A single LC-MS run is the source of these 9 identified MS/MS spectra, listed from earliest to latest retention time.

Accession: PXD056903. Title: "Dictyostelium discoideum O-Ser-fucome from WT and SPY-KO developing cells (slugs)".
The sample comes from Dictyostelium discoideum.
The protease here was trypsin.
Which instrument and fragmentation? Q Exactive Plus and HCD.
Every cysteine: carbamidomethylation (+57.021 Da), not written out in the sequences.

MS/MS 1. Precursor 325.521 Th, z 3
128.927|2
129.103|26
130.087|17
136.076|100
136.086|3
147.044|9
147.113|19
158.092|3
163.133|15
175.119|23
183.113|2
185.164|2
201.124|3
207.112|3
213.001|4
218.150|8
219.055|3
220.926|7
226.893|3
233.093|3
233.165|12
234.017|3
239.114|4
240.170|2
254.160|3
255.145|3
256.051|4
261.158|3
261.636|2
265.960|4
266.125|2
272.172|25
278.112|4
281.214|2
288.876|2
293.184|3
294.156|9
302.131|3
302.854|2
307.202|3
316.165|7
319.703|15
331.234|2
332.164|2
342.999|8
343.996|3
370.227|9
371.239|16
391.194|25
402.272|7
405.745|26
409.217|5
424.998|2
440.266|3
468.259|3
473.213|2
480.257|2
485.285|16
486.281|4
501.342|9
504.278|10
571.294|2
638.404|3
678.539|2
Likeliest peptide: YATHVAIAK via the M+1 peak
Reliability: high, 99%
Theoretical neutral mass: 972.5393 Da
Intensity explained: 48%
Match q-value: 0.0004
Source protein: FK506-binding protein 5 (fkbp5, Q54G21)
Order not fixed by the main ion series: none
Assigned peaks: 136.076 is imm(Y), 129.103 is y1-H2O, 405.745 is y8^2, 147.113 is y1, 130.087 is y1-NH3, 319.703 is y6^2, 370.227 is y7^2, 501.342 is y5, 218.150 is y2, 402.272 is y4, 409.217 is internal ATHV, 239.114 is internal TH, 207.112 is a2, 638.404 is y6, 201.124 is y2-NH3, 473.213 is b4, 331.234 is y3

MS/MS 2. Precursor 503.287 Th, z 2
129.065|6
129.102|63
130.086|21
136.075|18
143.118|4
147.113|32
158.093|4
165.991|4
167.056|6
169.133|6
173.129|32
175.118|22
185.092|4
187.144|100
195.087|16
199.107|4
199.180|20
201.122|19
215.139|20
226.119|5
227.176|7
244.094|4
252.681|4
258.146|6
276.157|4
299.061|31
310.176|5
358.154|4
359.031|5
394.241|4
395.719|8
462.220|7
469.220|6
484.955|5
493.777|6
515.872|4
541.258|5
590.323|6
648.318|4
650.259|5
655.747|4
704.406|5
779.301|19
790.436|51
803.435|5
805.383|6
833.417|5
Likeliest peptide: TLSLKDAEK via the M+1 peak
Reliability: high, 99%
Theoretical neutral mass: 1003.5550 Da
Intensity explained: 58%
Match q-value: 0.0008
Source protein: Probable 26S proteasome non-ATPase regulatory subunit 8 (psmD8-1, P02889)
Order not fixed by the main ion series: T1-L2, S3-K5, D6-A7
Assigned peaks: 187.144 is a2, 129.102 is y1-H2O, 790.436 is y7, 173.129 is internal LS-CO, 147.113 is y1, 130.086 is y1-NH3, 215.139 is b2, 201.122 is internal LS, 395.719 is y7^2, 462.220 is y4, 258.146 is y2-H2O, 493.777 is precursor-H2O^2, 276.157 is y2

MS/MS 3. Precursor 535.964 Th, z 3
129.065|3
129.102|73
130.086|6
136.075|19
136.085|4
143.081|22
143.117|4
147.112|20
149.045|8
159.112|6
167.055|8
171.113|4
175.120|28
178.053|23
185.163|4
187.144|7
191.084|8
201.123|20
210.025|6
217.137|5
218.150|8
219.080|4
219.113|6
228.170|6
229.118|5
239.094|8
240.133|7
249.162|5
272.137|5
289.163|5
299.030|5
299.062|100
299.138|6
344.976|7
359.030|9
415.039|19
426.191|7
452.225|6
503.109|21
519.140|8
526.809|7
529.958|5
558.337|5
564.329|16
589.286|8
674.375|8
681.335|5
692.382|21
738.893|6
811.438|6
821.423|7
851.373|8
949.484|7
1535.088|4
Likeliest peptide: KEVISVQEQFNKR via the M+1 peak
Reliability: high, 98%
Theoretical neutral mass: 1603.8682 Da
Intensity explained: 16%
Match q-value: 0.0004
Source protein: B box-type domain-containing protein (DDB_G0283255, Q54RD1)
Order not fixed by the main ion series: V3-V6, F10-K12
Assigned peaks: 175.120 is y1, 692.382 is y5, 564.329 is y4, 674.375 is y11^2, 240.133 is b2-H2O, 949.484 is y7, 821.423 is y6, 738.893 is y12^2, 529.958 is precursor-NH3^3

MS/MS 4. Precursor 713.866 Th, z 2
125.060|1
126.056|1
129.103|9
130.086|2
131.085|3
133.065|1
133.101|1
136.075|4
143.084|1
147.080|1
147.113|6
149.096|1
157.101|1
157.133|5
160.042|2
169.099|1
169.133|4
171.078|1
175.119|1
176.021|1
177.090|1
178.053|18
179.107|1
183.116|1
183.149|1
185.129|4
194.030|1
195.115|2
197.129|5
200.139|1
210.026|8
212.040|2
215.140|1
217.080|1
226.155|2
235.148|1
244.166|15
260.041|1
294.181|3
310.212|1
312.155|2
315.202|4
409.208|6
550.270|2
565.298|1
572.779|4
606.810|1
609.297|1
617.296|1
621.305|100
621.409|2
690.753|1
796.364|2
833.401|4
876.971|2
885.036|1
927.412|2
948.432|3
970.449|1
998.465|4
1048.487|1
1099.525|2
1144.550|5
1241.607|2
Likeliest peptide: ALPPVDGVCAMAPK via the M+1 peak
Reliability: high, 99%
Theoretical neutral mass: 1424.7156 Da
Intensity explained: 69%
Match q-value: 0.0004
Source protein: Thioredoxin domain-containing protein (prdx5, Q54N76)
Order not fixed by the main ion series: A1-L2, P4-V5, G7-M11
Assigned peaks: 621.305 is y12^2, 244.166 is y2, 129.103 is y1-H2O, 409.208 is internal PPVD, 147.113 is y1, 197.129 is internal PV, 1144.550 is y11, 157.133 is a2, 572.779 is y11^2, 169.133 is internal PV-CO, 185.129 is b2, 833.401 is y8, 315.202 is y3, 948.432 is y9, 294.181 is internal PPV, 226.155 is y2-H2O, 130.086 is y1-NH3, 312.155 is internal PVD, 1241.607 is y12, 195.115 is internal PP, 169.099 is internal AP, 565.298 is internal PPVDGV

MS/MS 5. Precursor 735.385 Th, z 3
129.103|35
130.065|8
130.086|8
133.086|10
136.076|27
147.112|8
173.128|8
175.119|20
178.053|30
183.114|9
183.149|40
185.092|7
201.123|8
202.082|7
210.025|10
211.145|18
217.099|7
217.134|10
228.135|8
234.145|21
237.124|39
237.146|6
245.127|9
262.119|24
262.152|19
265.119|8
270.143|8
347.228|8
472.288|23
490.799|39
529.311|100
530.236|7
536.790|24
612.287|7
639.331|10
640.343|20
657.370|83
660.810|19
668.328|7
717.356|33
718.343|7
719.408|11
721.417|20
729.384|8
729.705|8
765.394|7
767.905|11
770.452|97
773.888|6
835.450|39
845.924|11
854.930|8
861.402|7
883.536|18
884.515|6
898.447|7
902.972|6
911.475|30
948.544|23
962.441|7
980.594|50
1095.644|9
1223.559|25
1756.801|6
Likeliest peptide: LSSPSNSSTTFNPLLQGPISR via the M+1 peak
Reliability: high, 99%
Theoretical neutral mass: 2202.1281 Da
Intensity explained: 54%
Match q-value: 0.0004
Source protein: Uncharacterized protein (DDB_G0279039, Q54XC9)
Order not fixed by the main ion series: L1-S2, S3-T9, F11-N12, P18-I19
Assigned peaks: 529.311 is y5, 770.452 is y7, 657.370 is y6, 980.594 is y9, 183.149 is internal PL-CO, 490.799 is y9^2, 1223.559 is b12, 262.119 is internal FN, 472.288 is y4, 640.343 is y6-NH3, 175.119 is y1, 262.152 is y2, 211.145 is internal PL, 883.536 is y8, 183.114 is b2-H2O, 245.127 is y2-NH3, 228.135 is y4-NH3^2, 201.123 is b2, 729.384 is precursor-NH3^3, 173.128 is a2, 270.143 is b3-H2O, 962.441 is b10, 202.082 is internal SN, 185.092 is internal SP, 861.402 is b9

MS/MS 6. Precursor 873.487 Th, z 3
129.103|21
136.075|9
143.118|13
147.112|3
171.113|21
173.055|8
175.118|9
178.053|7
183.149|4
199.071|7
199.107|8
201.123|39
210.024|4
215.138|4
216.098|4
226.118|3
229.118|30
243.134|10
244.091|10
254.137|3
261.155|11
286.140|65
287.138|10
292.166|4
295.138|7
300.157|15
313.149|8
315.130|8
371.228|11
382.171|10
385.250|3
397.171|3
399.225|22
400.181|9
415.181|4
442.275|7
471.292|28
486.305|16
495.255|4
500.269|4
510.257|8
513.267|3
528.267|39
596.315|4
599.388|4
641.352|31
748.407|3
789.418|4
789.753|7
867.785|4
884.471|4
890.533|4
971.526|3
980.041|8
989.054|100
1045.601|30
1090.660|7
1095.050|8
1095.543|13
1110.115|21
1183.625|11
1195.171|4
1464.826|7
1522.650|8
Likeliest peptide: DLGLEIPTNSITSSVSLYKKPLNK via the M+1 peak
Reliability: high, 99%
Theoretical neutral mass: 2616.4374 Da
Intensity explained: 76%
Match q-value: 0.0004
Source protein: Nuclear pore complex protein DDB_G0274915 (DDB_G0274915, Q555D2)
Order not fixed by the main ion series: D1-L2, P7-I11, T12-V15, S16-K19, P21-L22
Assigned peaks: 989.054 is y18^2, 286.140 is b3, 528.267 is b5, 201.123 is a2, 641.352 is b6, 1045.601 is y19^2, 229.118 is b2, 471.292 is y4, 399.225 is b4, 129.103 is y1-H2O, 1110.115 is y20^2, 171.113 is internal LG, 300.157 is internal GLE, 143.118 is internal LG-CO, 371.228 is a4, 261.155 is y2, 243.134 is internal LE, 400.181 is internal PTNS, 136.075 is imm(Y), 199.107 is internal PT, 510.257 is b5-H2O, 313.149 is internal PTN, 980.041 is y18-H2O^2, 1464.826 is y13, 1090.660 is y9, 295.138 is internal PTN-H2O, 215.138 is internal IT, 292.166 is internal YK, 599.388 is y5, 216.098 is internal TN, 500.269 is a5, 1195.171 is y22^2, 513.267 is internal PTNSI, 147.112 is y1

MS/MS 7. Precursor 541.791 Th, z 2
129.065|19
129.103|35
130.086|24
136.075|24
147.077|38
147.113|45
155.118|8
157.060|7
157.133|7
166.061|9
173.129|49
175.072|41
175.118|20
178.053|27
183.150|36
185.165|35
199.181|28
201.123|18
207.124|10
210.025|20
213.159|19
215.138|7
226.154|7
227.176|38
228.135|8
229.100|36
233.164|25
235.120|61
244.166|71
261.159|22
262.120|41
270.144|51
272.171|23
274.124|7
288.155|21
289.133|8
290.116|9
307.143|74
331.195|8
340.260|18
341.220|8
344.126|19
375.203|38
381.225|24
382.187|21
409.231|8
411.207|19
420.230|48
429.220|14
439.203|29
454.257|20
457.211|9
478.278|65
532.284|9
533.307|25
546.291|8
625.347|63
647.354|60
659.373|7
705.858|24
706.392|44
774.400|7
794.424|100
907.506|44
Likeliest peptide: SSLFNLLCK via the M+1 peak
Reliability: high, 99%
Theoretical neutral mass: 1080.5638 Da
Intensity explained: 40%
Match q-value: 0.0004
Source protein: Obg-like ATPase 1 (DDB_G0268758, Q55ET7)
Order not fixed by the main ion series: none
Assigned peaks: 794.424 is y6, 307.143 is y2, 647.354 is y5, 270.144 is b3-H2O, 420.230 is y3, 147.113 is y1, 907.506 is y7, 175.072 is b2, 147.077 is a2, 375.203 is internal LFN, 129.103 is y1-H2O, 533.307 is y4, 130.086 is y1-NH3, 288.155 is b3, 454.257 is y7^2, 290.116 is y2-NH3, 532.284 is precursor-H2O^2, 289.133 is y2-H2O, 341.220 is internal NLL, 157.060 is b2-H2O

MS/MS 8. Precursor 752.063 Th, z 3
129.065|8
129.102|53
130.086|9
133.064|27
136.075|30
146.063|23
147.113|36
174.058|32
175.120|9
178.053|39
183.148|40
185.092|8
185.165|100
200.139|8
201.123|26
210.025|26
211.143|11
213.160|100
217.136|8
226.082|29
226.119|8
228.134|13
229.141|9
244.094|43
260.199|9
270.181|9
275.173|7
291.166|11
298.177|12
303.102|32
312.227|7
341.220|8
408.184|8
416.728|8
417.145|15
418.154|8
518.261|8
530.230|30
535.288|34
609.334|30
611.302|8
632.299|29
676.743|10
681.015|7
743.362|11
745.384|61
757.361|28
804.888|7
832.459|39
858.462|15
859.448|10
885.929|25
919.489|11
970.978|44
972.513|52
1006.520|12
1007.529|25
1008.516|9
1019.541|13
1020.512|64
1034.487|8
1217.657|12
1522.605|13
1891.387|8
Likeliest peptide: VLVGLYEESDKPSDALEFIK via the M+2 peak
Reliability: fairly high, 90%
Theoretical neutral mass: 2251.1624 Da
Intensity explained: 38%
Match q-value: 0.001
Source protein: c-Myc-binding protein homolog (mycbp, Q54I57)
Order not fixed by the main ion series: V1-L2, G4-L5, Y6-K11, P12-F18
Assigned peaks: 213.160 is b2, 185.165 is a2, 1020.512 is y18^2, 129.102 is y1-H2O, 972.513 is b9-H2O, 970.978 is y17^2, 147.113 is y1, 136.075 is imm(Y), 885.929 is y15^2, 1019.541 is y9, 130.086 is y1-NH3, 260.199 is y2, 270.181 is internal LVG, 312.227 is b3

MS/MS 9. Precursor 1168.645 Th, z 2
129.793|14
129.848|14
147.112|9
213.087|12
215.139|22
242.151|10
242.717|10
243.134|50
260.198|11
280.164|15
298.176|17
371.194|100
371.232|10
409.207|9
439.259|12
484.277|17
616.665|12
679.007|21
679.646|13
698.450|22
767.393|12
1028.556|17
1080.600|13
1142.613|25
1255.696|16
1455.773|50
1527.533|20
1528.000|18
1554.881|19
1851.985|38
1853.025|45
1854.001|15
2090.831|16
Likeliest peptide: LEQLPSLVAEINSENPDLILK via the M+1 peak
Reliability: high, 99%
Theoretical neutral mass: 2334.2682 Da
Intensity explained: 66%
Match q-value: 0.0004
Source protein: Importin subunit alpha-B (DDB_G0272318, Q76P29)
Order not fixed by the main ion series: L1-E2, P5-V8, A9-E10, S13-N15, P16-I19
Assigned peaks: 371.194 is b3, 1455.773 is y13, 243.134 is b2, 1851.985 is y17, 1142.613 is y10, 698.450 is y6, 215.139 is a2, 484.277 is b4, 298.176 is internal LPS, 1028.556 is y9, 1255.696 is y11, 280.164 is internal LPS-H2O, 1080.600 is b10, 213.087 is internal PD, 439.259 is internal PDLI, 260.198 is y2, 242.151 is internal QL, 371.232 is internal SLVA, 147.112 is y1